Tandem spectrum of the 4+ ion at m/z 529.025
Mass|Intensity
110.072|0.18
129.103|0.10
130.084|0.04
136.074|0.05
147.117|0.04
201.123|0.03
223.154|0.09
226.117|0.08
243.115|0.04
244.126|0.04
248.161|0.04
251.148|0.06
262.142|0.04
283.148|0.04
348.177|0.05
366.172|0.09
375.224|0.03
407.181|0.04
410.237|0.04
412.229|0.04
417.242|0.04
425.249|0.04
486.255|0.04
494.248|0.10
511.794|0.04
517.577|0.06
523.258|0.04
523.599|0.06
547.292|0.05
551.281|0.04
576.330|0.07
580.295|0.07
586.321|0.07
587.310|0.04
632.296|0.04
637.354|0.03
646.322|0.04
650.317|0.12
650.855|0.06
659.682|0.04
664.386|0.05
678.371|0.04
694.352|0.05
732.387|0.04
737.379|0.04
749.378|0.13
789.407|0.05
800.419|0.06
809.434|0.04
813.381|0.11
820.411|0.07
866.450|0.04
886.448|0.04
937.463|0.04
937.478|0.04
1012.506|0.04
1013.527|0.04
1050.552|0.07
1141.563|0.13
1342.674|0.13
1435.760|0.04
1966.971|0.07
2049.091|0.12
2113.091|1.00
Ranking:
#1 HLDKAEKDILHYM[Oxidation]QIDK [99%]
Intensity explained: 32%
Bond coverage: 10 of 16
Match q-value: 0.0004
Organism: Sus scrofa
Measured neutral mass: 2112.071 Da
Peak identities: H immonium at 110.072 | y1-H2O at 129.103 | y1-NH3 at 130.084 | Y immonium at 136.074 | a2 at 223.154 | y2-H2O at 244.126 | b2 at 251.148 | y2 at 262.142 | y3 at 375.224 | y4-NH3 at 486.255 | y8-H2O^2 at 523.258 | b14^3 at 580.295 | y5-CH4SO at 586.321 | y10^2 at 646.322 | y5 at 650.317 | b11^2 at 650.855 | b6 at 694.352 | b12^2 at 732.387 | y6 at 813.381 | y7-CH4SO at 886.448 | b8 at 937.478 | b9 at 1050.552 | b16 at 1966.971

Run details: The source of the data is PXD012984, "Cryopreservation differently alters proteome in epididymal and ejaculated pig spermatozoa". Organism: Sus scrofa domesticus. The sample: material: spermatozoa. Protease used: trypsin. Mass spectrometer used: TripleTOF 5600.